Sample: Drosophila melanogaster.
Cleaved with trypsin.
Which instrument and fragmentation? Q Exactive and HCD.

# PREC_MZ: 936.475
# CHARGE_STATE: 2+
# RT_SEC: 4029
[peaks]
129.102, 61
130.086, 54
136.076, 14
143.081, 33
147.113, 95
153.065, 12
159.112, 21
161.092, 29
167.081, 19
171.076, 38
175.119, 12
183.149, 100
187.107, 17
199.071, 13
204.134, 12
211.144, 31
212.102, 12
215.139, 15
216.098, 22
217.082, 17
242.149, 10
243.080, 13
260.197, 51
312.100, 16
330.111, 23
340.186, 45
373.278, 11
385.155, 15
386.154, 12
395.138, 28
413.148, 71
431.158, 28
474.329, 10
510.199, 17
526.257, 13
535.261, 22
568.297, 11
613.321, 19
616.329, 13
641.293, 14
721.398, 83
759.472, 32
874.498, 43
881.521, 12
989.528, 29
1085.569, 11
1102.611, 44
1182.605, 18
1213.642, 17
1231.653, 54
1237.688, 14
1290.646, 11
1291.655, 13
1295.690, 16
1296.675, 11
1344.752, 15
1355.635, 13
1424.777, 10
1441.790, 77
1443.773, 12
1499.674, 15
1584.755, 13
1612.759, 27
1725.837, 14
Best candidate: (pyro)-QMSTPIELDDRETLIK, secure
Modifications: cyclisation to pyroglutamate on the N-terminus | Bond coverage: 12 of 15 | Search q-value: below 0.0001 | From protein: T-complex protein 1 subunit delta (CCT4, Q9VK69) | Residues: 143-158
Identified fragments: [(129.102, "y1-H2O+"), (130.086, "y1-NH3+"), (147.113, "y1+"), (183.149, "int. PI-CO"), (211.144, "int. PI"), (215.139, "int. TL"), (243.080, "b2+"), (260.197, "y2+"), (312.100, "b3-H2O+"), (330.111, "b3+"), (340.186, "int. PIE"), (373.278, "y3+"), (413.148, "b4-H2O+"), (431.158, "b4+"), (474.329, "y4+"), (510.199, "b5-H2O+"), (568.297, "int. PIELD"), (616.329, "y10++"), (641.293, "b6+"), (721.398, "y12++"), (759.472, "y6+"), (874.498, "y7+"), (989.528, "y8+"), (1102.611, "y9+"), (1213.642, "y10-H2O+"), (1231.653, "y10+"), (1441.790, "y12+"), (1499.674, "b13+"), (1584.755, "a14+"), (1612.759, "b14+"), (1725.837, "b15+")]